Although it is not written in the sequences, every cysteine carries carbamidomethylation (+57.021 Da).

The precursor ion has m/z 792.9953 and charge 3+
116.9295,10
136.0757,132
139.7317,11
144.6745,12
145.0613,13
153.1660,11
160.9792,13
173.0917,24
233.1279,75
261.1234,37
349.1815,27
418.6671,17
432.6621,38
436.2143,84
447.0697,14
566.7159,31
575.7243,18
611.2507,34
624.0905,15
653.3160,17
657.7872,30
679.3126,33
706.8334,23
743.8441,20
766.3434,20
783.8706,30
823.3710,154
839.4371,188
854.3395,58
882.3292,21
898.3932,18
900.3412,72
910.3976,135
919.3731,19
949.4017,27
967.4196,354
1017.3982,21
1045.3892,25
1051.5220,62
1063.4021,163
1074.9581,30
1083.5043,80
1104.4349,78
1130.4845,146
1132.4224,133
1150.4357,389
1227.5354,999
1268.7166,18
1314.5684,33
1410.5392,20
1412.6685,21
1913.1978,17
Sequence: HGSGSGQSS(+27.99)SYSPYGSGSGWSSSR
Certainty: outside chance, 30%
Lower-ranked matches: HGSGSGQSSS(+27.99)YSPYGSGSGWSSSR, outside chance, 30%; HGSGSGQS(+27.99)SSYSPYGSGSGWSSSR, outside chance, 25%; another sequence or form, outside chance, 15%
The peaks do not settle the modification site.
Precursor neutral mass: 2375.964 Da
Peak labels (best match):
ion	m/z
Imm-Y	136.0757
internal GS	145.0613
internal PY-CO	233.1279
internal PY	261.1234
y3+	349.1815
y4+	436.2143
b12-H2O++	566.7159
b12++	575.7243
b7+	611.2507
y13++	657.7872
y6+	679.3126
y7+	766.3434
y8+	823.3710
b10-H2O+	882.3292
b10+	900.3412
y9+	910.3976
y10-H2O+	949.4017
y10+	967.4196
b11-H2O+	1045.3892
b11+	1063.4021
y11+	1130.4845
b12-H2O+	1132.4224
b12+	1150.4357
y12+	1227.5354
y13+	1314.5684
b14+	1410.5392

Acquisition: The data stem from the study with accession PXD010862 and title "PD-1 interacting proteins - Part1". Sample origin: Mus musculus. The study identifies proteins interacting with the coinhibitory receptor PD-1 in primary mouse CD4+ effector T cells by affinity purification of endogenously Twin-Strep-tagged PD-1 followed by mass spectrometry. Cells from PD-1-OST knock-in mice and from wild-type control mice were left unstimulated or treated with pervanadate for 2, 5 or 15 min, in three independent biological replicates. Short-term expanded CD4+ T cells were lysed in n-dodecyl-β-maltoside buffer. Affinity purification was on Strep-Tactin beads with D-biotin elution, then tryptic digestion. Analysis was on an Orbitrap Fusion Lumos using DDA HCD for the spectral library and SWATH-MS for quantification. Sample details: material: CD4+ effector T cells; extract: Strep-Tactin affinity purification of PD-1 complexes. Digest: trypsin. Acquisition instrument: Orbitrap Fusion Lumos. Fragment m/z values are singly charged equivalents where a charge could be assigned, and as recorded otherwise.